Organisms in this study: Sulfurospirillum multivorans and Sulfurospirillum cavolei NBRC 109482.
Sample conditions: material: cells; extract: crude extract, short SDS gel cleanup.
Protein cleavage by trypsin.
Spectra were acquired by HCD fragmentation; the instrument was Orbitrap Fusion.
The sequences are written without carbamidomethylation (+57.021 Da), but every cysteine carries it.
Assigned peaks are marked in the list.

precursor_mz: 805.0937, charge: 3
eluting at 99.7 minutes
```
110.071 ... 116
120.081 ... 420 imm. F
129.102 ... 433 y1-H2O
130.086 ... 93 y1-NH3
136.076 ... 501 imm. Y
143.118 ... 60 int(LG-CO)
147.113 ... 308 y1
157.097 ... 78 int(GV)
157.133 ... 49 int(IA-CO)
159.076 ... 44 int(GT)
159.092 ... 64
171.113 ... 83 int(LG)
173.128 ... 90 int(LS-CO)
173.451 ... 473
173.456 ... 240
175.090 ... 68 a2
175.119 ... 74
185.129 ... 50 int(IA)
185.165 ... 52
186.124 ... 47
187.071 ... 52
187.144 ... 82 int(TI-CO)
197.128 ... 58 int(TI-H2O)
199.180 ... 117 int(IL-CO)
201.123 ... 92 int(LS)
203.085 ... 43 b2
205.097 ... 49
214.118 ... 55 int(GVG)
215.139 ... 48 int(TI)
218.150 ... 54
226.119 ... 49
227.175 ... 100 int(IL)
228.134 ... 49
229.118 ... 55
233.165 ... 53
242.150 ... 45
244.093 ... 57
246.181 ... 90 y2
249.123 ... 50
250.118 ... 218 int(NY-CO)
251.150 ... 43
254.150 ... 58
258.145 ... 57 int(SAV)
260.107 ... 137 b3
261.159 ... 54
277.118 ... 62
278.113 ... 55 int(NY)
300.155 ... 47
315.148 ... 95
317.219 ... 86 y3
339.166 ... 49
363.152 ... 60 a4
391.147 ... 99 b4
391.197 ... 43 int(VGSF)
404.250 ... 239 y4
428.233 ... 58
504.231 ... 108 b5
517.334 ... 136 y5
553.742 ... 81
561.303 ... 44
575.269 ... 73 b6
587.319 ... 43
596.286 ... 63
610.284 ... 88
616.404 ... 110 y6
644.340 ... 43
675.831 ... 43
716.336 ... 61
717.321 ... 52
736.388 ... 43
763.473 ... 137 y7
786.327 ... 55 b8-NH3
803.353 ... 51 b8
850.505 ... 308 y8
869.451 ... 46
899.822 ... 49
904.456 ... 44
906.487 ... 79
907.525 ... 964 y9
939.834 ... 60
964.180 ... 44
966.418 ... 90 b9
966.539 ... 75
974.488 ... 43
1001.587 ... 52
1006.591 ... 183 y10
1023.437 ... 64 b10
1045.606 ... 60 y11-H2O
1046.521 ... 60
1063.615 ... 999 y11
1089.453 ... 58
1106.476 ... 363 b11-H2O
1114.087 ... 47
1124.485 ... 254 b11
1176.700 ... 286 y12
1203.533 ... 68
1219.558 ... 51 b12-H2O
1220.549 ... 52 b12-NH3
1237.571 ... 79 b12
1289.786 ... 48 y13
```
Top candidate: MAGMIANNYGTILGVGSFVLSAVK
Confidence: 99%
Alternative assignments: none in contention
Monoisotopic mass: 2412.2545 Da
Mass error: +2.0 ppm
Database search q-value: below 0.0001
From protein: D-lactate dehydrogenase (cytochrome) (SMUL_0787, A0AA86DYV9)
Protein positions: 637-660
Organism: Sulfurospirillum multivorans